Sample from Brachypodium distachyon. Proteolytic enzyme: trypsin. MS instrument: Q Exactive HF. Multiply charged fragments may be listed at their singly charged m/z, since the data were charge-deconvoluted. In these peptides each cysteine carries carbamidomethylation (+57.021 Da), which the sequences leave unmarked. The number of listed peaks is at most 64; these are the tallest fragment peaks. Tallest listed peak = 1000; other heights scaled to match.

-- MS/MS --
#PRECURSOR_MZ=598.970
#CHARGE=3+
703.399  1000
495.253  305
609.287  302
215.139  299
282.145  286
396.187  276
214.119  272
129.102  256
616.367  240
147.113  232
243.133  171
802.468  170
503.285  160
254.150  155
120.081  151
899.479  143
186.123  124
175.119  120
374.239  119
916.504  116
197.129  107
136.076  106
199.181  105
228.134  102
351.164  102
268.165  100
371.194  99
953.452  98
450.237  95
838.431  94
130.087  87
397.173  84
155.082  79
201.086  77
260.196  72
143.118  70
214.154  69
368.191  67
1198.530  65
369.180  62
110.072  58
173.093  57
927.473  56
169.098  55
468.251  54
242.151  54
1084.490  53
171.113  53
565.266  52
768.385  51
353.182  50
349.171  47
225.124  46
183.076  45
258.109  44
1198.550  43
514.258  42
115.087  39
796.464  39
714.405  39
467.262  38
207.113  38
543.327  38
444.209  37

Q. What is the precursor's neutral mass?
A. The expression (m/z − 1.00728) × 3 evaluates to 1793.888 Da.

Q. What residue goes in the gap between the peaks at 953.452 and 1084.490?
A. The spacing of 131.038 matches methionine (M), whose residue mass is 131.040.

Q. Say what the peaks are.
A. 147.113 (y(1) +K); 349.171 (y(3) +SD); 609.287 (y(5) +PY); 838.431 (y(7) +TK); 953.452 (y(8) +D); 1084.490 (y(9) +M); 1198.550 (y(10) +N); 243.133 (b(2) +LE); 371.194 (b(3) +Q); 129.102 (y(1)-18); 130.087 (y(1)-17); 768.385 (y(13)-17^2); 225.124 (b(2)-18); 353.182 (b(3)-18); 215.139 (a(2)); 136.076 (imm. Y)

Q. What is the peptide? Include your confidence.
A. LEQLLNMDTKPYSDK (confident, 99%)

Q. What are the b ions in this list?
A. b2 and b3.

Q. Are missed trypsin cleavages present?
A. None were missed.

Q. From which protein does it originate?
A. Glutamine synthetase (LOC100842712, I1J2T4), residues 62 to 76.

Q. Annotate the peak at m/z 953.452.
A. The signal at m/z 953.452 corresponds to y(8), namely the last 8 residues (DTKPYSDK), charge 1+.